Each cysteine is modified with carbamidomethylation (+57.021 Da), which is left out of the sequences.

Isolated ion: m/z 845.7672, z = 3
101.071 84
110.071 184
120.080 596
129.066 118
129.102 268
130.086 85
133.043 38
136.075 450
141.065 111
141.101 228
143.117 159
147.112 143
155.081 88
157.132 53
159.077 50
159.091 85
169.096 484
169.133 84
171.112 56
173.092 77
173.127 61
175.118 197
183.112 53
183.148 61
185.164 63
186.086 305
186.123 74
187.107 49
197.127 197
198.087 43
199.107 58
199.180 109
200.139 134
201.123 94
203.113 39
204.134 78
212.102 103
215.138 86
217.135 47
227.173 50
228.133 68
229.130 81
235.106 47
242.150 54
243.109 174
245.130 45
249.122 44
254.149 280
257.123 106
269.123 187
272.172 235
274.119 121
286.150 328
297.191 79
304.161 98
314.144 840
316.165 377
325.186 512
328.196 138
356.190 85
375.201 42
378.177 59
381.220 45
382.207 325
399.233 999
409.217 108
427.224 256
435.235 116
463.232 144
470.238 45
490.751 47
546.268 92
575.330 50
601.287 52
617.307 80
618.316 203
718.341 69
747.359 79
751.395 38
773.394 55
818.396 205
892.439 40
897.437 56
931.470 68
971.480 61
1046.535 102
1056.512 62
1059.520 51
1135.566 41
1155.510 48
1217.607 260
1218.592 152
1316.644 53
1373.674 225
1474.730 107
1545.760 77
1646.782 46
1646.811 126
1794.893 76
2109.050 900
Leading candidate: AGGAGIPAFFTATGVGTQIAEGKEER
Match confidence: 99%
Elemental formula: C111H175N31O37
Precursor error: +1.3 ppm
Share of listed intensity explained: 46%
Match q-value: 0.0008
Precursor neutral mass: 2534.280 Da
Stretches of unproven order: A1-G2, P7-F10, T13-V15, G16-I19, G22-E24
Peak labels: {"399.233": "a6", "2109.050": "y20", "314.144": "b5", "120.080": "immonium F", "316.165": "int. PAF", "286.150": "y2-H2O", "186.086": "b3", "1217.607": "y11", "427.224": "b6", "818.396": "y7", "618.316": "y5", "175.118": "y1", "243.109": "int. GGAG", "463.232": "int. PAFF", "1646.811": "y16", "129.066": "b2", "409.217": "b6-H2O", "1474.730": "y14", "257.123": "b4", "304.161": "y2", "101.071": "a2", "229.130": "a4", "747.359": "y6", "773.394": "y15(2+)", "242.150": "int. AGI", "601.287": "y5-NH3"}

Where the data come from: The peptides result from digestion with trypsin. Acquisition was done on Q Exactive. The software merged each recognised isotope cluster into one peak at charge 1.